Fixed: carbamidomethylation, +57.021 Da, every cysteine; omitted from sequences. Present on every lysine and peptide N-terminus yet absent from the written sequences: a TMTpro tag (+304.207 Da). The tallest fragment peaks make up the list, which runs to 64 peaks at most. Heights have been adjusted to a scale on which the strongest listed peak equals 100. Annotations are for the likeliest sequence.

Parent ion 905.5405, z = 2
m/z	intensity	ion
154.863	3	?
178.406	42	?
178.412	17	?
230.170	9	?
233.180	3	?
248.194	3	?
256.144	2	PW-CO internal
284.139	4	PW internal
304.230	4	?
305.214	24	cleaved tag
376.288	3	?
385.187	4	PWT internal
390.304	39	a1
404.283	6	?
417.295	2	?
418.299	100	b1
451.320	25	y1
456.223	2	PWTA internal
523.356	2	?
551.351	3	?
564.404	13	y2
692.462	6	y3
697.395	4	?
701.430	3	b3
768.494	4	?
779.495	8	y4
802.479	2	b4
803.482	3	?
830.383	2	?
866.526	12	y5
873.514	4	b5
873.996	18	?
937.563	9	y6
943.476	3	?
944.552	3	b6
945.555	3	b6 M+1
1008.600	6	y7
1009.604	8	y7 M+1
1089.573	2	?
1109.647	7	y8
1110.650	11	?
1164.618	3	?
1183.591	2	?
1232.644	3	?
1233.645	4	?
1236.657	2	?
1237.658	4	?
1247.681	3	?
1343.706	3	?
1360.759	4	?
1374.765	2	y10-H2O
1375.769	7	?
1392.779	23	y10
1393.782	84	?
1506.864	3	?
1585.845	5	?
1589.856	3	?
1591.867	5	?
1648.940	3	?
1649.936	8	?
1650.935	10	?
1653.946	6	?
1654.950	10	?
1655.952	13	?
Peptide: IPWTAASSQLK
Match confidence: high, 99%
Modifications: only the fixed ones | Chemical formula: C71[13C]14H138N16[15N]4O22 | Error: +1.0 ppm | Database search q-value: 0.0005 | Protein's organism: Homo sapiens | Neutral mass: 1809.066 Da

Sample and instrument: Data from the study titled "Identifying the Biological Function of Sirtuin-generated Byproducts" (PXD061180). The sample analysed here came from Homo sapiens. Recorded for this sample: strain: HCT116; material: cell lysate; extract: soluble fraction after 48-58 °C heat gradient; multiplexed treatments: water control, O-acetyl-ADP-ribose, ADP-ribose, nicotinamide, NAD, AMP (1 mM each). Proteolysis: trypsin. Precursors were fragmented using HCD; instrument: Orbitrap Fusion Lumos.